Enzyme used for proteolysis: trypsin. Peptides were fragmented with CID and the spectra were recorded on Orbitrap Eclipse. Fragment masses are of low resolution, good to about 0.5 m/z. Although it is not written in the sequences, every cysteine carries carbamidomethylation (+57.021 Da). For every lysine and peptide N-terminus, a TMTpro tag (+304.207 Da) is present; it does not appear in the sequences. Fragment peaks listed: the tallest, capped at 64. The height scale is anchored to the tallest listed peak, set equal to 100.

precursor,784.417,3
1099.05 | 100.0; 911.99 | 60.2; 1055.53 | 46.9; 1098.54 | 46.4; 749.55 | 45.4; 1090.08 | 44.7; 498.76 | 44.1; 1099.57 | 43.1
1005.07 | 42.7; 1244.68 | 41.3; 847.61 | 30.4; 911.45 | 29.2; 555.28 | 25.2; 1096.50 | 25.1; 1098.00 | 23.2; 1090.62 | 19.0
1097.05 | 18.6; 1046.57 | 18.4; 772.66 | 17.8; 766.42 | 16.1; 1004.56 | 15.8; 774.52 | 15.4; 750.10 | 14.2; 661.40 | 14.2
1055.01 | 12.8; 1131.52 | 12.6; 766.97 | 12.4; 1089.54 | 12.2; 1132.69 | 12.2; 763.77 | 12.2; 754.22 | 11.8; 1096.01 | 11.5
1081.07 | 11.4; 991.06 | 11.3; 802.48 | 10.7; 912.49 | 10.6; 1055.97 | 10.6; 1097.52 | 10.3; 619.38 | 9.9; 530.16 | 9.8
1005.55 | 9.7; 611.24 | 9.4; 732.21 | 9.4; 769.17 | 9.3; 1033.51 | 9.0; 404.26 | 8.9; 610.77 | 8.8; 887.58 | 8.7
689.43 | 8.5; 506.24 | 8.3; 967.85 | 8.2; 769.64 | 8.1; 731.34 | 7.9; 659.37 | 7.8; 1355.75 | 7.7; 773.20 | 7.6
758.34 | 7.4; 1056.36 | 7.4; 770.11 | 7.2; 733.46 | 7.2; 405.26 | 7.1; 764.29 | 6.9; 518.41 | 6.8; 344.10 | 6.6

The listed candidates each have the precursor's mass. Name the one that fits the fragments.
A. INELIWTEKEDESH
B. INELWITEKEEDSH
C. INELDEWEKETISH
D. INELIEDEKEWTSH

INELIEDEKEWTSH, candidate D.

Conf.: very high, 99%
Peak annotations: 344.10: y(3)+, 530.16: y(4)+, 611.24: y(7)++, 659.37: y(5)+, 661.40: b(3)+, 774.52: b(4)+, 887.58: b(5)+, 911.99: b(10)++, 967.85: y(13)++, 1004.56: b(11)++, 1055.53: b(12)++, 1089.54: b(13)-H2O++, 1099.05: b(13)++, 1131.52: b(7)+